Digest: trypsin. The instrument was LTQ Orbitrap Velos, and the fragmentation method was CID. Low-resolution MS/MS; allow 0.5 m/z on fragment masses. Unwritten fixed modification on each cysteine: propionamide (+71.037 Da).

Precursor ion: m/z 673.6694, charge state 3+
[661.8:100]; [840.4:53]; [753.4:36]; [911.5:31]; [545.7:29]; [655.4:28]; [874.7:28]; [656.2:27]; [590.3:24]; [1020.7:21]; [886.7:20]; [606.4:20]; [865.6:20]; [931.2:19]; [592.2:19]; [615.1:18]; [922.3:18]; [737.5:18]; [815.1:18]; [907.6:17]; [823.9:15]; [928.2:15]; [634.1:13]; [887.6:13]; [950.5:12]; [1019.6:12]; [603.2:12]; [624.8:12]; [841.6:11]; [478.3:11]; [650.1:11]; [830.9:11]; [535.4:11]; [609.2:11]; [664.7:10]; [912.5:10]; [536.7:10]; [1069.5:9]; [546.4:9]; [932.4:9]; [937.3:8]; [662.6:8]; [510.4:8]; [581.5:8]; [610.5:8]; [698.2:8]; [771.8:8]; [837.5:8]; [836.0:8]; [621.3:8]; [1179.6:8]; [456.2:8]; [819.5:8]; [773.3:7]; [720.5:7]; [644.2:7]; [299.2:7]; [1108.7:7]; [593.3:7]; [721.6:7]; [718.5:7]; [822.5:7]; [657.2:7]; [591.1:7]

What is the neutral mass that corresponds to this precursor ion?
From (m/z − 1.00728) × 3 we get 2017.986 Da.

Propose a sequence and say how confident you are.
ASLTTESFISAASFQETTK (99%)

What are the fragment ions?
478.3 is y4 | 510.4 is b10-H2O++ | 535.4 is y10++ | 581.5 is b12-H2O++ | 590.3 is b12++ | 603.2 is b6 | 606.4 is y5 | 624.8 is b13-H2O++ | 634.1 is b13++ | 753.4 is y6 | 773.3 is y14++ | 819.5 is b8-H2O | 822.5 is y7-H2O | 823.9 is y15++ | 836.0 is b16++ | 837.5 is b8 | 840.4 is y7 | 841.6 is y7 13C | 865.6 is y16-H2O++ | 874.7 is y16++ | 886.7 is b17++ | 911.5 is y8 | 912.5 is y8 13C | 931.2 is y17++ | 937.3 is b18++ | 950.5 is b9 | 1069.5 is y10 | 1108.7 is b11 | 1179.6 is b12

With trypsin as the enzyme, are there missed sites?
Zero missed sites.

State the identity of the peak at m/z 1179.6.
Peak m/z 1179.6 -> b12: the first 12 residues (ASLTTESFISAA), charge 1+.

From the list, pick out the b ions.
b6, b8, b9, b11, b12, b13, b16, b17 and b18.

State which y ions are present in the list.
y4, y5, y6, y7, y8, y10, y14, y15, y16 and y17.